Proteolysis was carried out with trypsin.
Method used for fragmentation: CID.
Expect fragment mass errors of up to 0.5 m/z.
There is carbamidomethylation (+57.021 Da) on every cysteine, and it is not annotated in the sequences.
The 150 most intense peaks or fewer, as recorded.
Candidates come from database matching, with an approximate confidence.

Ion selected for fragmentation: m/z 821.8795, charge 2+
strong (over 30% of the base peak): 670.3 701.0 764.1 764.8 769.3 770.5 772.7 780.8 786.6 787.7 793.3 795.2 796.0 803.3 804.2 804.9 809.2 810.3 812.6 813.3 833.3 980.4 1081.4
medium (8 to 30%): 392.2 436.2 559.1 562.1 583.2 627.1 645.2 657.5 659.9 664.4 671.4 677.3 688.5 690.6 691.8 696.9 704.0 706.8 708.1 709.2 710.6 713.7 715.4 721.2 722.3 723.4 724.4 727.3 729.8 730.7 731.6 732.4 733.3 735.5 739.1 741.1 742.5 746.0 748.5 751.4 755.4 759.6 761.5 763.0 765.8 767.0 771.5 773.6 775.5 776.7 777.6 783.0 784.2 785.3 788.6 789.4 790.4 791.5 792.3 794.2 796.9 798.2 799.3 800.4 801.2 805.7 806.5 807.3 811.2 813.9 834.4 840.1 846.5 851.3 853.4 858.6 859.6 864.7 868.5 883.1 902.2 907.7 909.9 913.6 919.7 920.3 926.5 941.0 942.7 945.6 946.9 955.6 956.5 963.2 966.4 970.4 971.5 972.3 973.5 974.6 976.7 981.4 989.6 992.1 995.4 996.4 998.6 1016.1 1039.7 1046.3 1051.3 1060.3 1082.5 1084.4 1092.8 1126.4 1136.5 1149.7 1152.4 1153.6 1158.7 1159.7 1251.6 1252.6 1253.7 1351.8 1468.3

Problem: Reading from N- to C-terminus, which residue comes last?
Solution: Arginine, written R.

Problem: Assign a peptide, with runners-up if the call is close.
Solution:
- VYEVATFYSM[Oxidation]FNR, 99%

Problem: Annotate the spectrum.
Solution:
b3+ 392.2
y3+ 436.2
b5+ 562.1
y4+ 583.2
y5+ 670.3
y5+ isotope 671.4
precursor-H2O++ 812.6
y6+ 833.3
y6+ isotope 834.4
y7+ 980.4
y7+ isotope 981.4
y8+ 1081.4
y8+ isotope 1082.5
y9+ 1152.4
y9+ isotope 1153.6
y10+ 1251.6
y10+ isotope 1252.6

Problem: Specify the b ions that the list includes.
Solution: b3 and b5.

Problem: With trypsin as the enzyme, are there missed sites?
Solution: No.